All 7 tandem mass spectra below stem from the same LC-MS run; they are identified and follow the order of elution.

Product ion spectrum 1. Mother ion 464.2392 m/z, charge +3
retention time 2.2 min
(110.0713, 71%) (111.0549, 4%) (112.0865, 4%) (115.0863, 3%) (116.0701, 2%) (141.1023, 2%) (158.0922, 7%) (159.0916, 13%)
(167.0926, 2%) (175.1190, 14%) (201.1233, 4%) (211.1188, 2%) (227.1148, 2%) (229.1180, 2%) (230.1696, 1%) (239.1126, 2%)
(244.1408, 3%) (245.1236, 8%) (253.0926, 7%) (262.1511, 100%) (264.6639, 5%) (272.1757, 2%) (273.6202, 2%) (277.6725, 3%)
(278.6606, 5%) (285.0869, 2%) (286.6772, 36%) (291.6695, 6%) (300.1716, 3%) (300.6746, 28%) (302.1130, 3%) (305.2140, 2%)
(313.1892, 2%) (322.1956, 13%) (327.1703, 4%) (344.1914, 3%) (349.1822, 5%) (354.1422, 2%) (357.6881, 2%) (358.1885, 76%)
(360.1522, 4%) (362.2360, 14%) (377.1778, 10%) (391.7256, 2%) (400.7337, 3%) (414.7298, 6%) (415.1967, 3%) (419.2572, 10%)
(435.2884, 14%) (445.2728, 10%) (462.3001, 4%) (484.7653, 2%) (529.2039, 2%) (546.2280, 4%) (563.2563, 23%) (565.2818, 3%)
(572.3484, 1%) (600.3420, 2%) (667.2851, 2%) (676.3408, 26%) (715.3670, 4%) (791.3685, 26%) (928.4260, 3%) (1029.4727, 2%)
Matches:
#1 [+304.2071]-GTHDLWDSR: 99%
Molecular formula: C54[13C]7H92N16[15N]2O19
Precursor mass error: -0.3 ppm
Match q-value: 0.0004
Source protein: 1,4-alpha-glucan-branching enzyme (GBE1, Q04446)
Precursor neutral mass: 1389.696 Da
Assigned peaks:
y1+ +R: 175.1190
y2+ +S: 262.1511
y3+ +D: 377.1778
y4+ +W: 563.2563
y5+ +L: 676.3408
y6+ +D: 791.3685
y7+ +H: 928.4260
y8+ +T: 1029.4727
b1+ +[+304.2071]-G: 362.2360
b3+ +TH: 600.3420
b3++: 300.6746
b4+ +D: 715.3670
b4++: 358.1885
b5++ +L: 414.7298
b7++ +WD: 565.2818
y1-NH3+: 158.0922
y2-H2O+: 244.1408
y2-NH3+: 245.1236
y3-NH3+: 360.1522
y4-NH3+: 546.2280
y4-NH3++: 273.6202
b2-H2O+: 445.2728
b3-H2O++: 291.6695
b4-H2O++: 349.1822
a2+: 435.2884
a3+: 572.3484
DL-CO internal: 201.1233
TH-CO internal: 211.1188
DL internal: 229.1180
TH internal: 239.1126
HD internal: 253.0926
LW-CO internal: 272.1757
LW internal: 300.1716
WD internal: 302.1130
THD internal: 354.1422
DLW internal: 415.1967
H immonium: 110.0713
R-NH3 immonium: 112.0865
W immonium: 159.0916
whole tag: 305.2140

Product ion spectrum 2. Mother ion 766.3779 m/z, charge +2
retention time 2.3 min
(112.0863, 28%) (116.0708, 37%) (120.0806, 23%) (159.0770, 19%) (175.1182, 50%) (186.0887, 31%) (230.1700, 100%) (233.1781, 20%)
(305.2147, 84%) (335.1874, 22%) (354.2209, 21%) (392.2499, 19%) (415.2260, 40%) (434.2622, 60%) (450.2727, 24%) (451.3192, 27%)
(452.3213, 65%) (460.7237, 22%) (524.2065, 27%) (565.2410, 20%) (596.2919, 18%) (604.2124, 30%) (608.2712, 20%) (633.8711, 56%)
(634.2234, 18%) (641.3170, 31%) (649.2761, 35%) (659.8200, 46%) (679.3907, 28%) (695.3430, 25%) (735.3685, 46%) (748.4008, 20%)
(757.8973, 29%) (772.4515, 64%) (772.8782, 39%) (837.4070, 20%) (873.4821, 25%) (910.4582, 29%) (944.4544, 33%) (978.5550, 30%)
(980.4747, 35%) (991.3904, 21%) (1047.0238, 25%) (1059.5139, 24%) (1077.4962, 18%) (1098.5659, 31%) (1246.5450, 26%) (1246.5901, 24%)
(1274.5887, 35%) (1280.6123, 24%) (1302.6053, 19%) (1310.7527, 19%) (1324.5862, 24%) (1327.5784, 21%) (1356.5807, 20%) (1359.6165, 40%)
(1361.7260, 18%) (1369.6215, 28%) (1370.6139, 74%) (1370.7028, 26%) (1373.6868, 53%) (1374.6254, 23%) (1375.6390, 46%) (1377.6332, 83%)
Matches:
#1 [+304.2071]-SGC[+57.0215]EVTFNGTR: 90%
Molecular formula: C57[13C]7H103N17[15N]2O22S
Precursor mass error: -0.6 ppm
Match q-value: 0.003
Source protein: Transmembrane protein 143 (TMEM143, Q96AN5)
Precursor neutral mass: 1530.741 Da
Assigned peaks:
y1+ +R: 175.1182
y6+: 695.3430
b1+ +[+304.2071]-S: 392.2499
b5+: 837.4070
R-NH3 immonium: 112.0863
F immonium: 120.0806
whole tag: 305.2147

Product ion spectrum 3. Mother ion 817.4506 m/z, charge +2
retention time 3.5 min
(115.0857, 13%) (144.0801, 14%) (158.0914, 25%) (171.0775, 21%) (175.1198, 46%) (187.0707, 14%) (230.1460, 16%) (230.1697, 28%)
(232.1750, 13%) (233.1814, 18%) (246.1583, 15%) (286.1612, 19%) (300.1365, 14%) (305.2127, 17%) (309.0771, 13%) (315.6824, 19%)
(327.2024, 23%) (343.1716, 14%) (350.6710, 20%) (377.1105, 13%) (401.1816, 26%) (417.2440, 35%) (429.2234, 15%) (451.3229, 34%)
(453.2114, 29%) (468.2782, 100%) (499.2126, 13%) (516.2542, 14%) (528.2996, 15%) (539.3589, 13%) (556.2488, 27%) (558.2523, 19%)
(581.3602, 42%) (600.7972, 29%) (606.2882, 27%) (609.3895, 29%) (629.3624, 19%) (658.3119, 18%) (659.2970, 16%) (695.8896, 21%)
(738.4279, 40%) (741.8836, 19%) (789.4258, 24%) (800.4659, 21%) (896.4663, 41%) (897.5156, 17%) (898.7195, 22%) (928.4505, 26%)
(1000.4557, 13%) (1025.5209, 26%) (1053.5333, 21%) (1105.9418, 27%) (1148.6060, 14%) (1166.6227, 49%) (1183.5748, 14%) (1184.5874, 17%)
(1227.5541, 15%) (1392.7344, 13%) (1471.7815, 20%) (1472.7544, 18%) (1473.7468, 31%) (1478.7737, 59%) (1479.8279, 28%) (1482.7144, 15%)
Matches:
#1 [+304.2071]-YIGEEESAK[+304.2071]: 98%
Molecular formula: C60[13C]14H118N12[15N]4O24
Precursor mass error: +0.6 ppm
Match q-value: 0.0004
Source protein: Calmodulin-regulated spectrin-associated protein 1 (CAMSAP1, Q5T5Y3)
Precursor neutral mass: 1632.887 Da
Assigned peaks:
y1+ +K[+304.2071]: 451.3229
y3+ +SA: 609.3895
y4+ +E: 738.4279
y7+ +GEE: 1053.5333
y8+ +I: 1166.6227
b1+ +[+304.2071]-Y: 468.2782
b2+ +I: 581.3602
b5+ +GEE: 896.4663
b6+ +E: 1025.5209
b8+ +SA: 1183.5748
y8-H2O+: 1148.6060
whole tag: 305.2127
b8+ isotope: 1184.5874

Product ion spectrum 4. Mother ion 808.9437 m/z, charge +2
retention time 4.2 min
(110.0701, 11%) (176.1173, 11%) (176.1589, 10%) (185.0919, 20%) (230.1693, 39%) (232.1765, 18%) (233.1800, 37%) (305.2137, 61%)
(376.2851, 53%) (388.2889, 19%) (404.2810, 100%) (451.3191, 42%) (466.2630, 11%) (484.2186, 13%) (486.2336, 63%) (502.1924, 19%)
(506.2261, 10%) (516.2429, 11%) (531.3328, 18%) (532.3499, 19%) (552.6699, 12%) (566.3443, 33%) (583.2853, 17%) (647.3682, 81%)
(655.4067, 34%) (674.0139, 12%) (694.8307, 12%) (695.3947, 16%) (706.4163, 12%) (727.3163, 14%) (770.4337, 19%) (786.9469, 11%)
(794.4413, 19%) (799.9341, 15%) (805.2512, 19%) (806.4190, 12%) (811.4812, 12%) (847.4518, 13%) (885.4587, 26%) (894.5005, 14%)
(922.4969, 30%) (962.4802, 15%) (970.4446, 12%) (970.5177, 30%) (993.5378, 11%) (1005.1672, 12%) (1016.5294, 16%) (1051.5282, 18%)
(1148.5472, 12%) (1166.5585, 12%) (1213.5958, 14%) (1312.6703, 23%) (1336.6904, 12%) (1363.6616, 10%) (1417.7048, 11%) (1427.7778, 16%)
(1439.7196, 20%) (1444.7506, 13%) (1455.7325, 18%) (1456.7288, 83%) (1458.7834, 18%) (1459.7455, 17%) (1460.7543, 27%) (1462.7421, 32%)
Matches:
#1 [+304.2071]-VQDFQEDK[+304.2071]: 99%
Molecular formula: C59[13C]14H115N13[15N]4O23
Precursor mass error: +1.6 ppm
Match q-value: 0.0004
Source protein: Phytanoyl-CoA dioxygenase, peroxisomal (PHYH, O14832)
Precursor neutral mass: 1615.873 Da
Assigned peaks:
y1+ +K[+304.2071]: 451.3191
y2+ +D: 566.3443
y3+ +E: 695.3947
y5+ +FQ: 970.5177
y7+ +QD: 1213.5958
b1+ +[+304.2071]-V: 404.2810
b2+ +Q: 532.3499
b3+ +D: 647.3682
b4+ +F: 794.4413
b5+ +Q: 922.4969
b6+ +E: 1051.5282
b7+ +D: 1166.5585
y4-NH3+: 806.4190
b7-H2O+: 1148.5472
a1+: 376.2851
a5+: 894.5005
parent-H2O++: 799.9341
whole tag: 305.2137

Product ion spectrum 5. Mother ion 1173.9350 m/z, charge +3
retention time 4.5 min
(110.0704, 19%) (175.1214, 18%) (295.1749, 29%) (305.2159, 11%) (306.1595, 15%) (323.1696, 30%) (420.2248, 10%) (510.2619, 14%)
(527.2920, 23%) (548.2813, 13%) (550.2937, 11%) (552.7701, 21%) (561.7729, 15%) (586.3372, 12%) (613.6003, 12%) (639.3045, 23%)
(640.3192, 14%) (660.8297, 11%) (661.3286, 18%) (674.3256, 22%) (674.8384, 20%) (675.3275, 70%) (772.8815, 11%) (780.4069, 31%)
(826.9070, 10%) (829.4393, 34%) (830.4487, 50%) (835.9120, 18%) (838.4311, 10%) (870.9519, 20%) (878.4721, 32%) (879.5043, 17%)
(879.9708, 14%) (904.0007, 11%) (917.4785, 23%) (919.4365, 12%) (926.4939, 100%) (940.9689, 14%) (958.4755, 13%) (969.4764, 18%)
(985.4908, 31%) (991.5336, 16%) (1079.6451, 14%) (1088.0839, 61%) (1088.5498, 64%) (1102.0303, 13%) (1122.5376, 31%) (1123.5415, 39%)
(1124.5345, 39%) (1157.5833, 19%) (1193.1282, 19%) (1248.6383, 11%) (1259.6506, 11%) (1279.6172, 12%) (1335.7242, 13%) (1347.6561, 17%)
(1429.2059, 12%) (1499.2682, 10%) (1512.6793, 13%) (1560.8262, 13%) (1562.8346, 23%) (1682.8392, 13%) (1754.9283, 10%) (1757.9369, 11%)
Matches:
#1 [+304.2071]-YSEATEHPGAPPQPPPPQQQAQPALAPPSAR: 90%
Molecular formula: C150[13C]7H240N42[15N]2O48
Precursor mass error: -1.0 ppm
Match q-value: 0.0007
Source protein: Microtubule-associated protein 6 (MAP6, Q96JE9)
Precursor neutral mass: 3518.783 Da
Assigned peaks:
y1+ +R: 175.1214
y5+: 527.2920
y9+: 879.5043
y15++: 780.4069
b6+: 985.4908
b7+ +H: 1122.5376
b7++: 561.7729
b10+ +PGA: 1347.6561
b10++: 674.3256
b19++: 1157.5833
y5-NH3+: 510.2619
y18-NH3++: 917.4785
y25-NH3++: 1259.6506
b5-H2O+: 838.4311
b7-H2O++: 552.7701
b13-NH3++: 826.9070
PPQ internal: 323.1696
PPQP internal: 420.2248
PPPQQ internal: 548.2813
H immonium: 110.0704
whole tag: 305.2159
b7+ isotope: 1123.5415

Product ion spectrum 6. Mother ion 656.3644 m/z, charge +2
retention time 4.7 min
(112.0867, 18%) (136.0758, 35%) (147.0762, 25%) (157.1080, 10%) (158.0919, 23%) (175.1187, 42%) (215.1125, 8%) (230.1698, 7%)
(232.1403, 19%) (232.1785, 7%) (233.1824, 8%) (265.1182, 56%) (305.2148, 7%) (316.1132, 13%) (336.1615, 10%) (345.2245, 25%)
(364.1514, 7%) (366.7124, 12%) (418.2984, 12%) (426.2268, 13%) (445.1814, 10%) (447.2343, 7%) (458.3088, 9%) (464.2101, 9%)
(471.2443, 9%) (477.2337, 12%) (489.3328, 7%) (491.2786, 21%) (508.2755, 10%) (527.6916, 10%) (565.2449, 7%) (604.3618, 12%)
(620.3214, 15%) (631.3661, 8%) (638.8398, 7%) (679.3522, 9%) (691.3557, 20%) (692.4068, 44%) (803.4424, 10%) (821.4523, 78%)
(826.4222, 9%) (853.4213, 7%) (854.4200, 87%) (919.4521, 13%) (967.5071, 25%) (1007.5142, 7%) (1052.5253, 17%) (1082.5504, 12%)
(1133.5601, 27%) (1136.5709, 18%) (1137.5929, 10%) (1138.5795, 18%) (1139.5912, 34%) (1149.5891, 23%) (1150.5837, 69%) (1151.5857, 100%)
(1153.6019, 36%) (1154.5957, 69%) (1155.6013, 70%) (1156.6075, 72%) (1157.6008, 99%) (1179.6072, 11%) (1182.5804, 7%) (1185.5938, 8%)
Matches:
#1 [+304.2071]-ADEAYLIGR: 99%
Molecular formula: C52[13C]7H95N13[15N]2O18
Precursor mass error: -1.0 ppm
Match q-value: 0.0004
Source protein: Pyruvate carboxylase, mitochondrial (PC, P11498)
Precursor neutral mass: 1310.714 Da
Assigned peaks:
y1+ +R: 175.1187
y2+ +G: 232.1403
y3+ +I: 345.2245
y4+ +L: 458.3088
y6+ +AY: 692.4068
y7+ +E: 821.4523
b2+ +[+304.2071]-AD: 491.2786
b3+ +E: 620.3214
b4+ +A: 691.3557
b5+ +Y: 854.4200
b6+ +L: 967.5071
y1-H2O+: 157.1080
y1-NH3+: 158.0919
y2-NH3+: 215.1125
y7-H2O+: 803.4424
y8-NH3+: 919.4521
a5+: 826.4222
DEA internal: 316.1132
EAY internal: 364.1514
EAYL internal: 477.2337
R-NH3 immonium: 112.0867
Y immonium: 136.0758
whole tag: 305.2148

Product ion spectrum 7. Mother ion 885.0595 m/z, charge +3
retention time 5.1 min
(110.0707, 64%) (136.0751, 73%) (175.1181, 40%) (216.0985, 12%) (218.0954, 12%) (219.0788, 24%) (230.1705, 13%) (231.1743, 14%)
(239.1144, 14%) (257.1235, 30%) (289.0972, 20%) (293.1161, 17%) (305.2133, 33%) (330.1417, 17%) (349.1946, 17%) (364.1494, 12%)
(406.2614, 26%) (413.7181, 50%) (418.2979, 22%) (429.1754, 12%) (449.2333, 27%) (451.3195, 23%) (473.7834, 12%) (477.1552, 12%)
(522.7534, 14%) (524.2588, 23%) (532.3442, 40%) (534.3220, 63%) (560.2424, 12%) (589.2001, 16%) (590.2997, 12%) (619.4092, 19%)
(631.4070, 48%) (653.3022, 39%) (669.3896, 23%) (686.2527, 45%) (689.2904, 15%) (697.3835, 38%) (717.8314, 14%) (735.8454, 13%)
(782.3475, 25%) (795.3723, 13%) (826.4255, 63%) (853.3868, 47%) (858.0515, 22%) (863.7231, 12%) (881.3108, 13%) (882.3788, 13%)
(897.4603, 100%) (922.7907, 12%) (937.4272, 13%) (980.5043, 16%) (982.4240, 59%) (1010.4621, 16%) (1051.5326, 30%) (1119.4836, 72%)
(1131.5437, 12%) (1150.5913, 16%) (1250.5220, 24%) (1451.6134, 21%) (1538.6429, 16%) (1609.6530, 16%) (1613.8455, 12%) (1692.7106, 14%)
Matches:
#1 [+304.2071]-TQYEAM[+15.9949]ASSNMHEAEEWYR: 99%
Molecular formula: C107[13C]7H166N28[15N]2O39S2
Precursor mass error: +0.8 ppm
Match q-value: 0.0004
Source protein: Glial fibrillary acidic protein (GFAP, P14136)
Precursor neutral mass: 2652.157 Da
Assigned peaks:
y1+ +R: 175.1181
y3+ +WY: 524.2588
y4+ +E: 653.3022
y5+ +E: 782.3475
y6+ +A: 853.3868
y7+ +E: 982.4240
y8+ +H: 1119.4836
y8++: 560.2424
y9+ +M: 1250.5220
y11+ +SN: 1451.6134
y12+ +S: 1538.6429
y13+ +A: 1609.6530
b1+ +[+304.2071]-T: 406.2614
b2+ +Q: 534.3220
b3+ +Y: 697.3835
b4+ +E: 826.4255
b5+ +A: 897.4603
y14-CH4SO+: 1692.7106
b6-CH4SO+: 980.5043
b7-CH4SO+: 1051.5326
a3+: 669.3896
parent-CH4SO+++: 863.7231
AM[+15.9949] internal: 219.0788
YEA internal: 364.1494
H immonium: 110.0707
Y immonium: 136.0751
whole tag: 305.2133

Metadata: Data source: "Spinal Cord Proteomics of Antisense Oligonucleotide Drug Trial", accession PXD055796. The specimen is from Homo sapiens. The sample: run type: fraction series; material: spinal cord tissue; extract: high-pH reversed-phase peptide fraction; fraction: 57. Protein cleavage by trypsin. Mass spectrometer Orbitrap Astral, fragmentation HCD.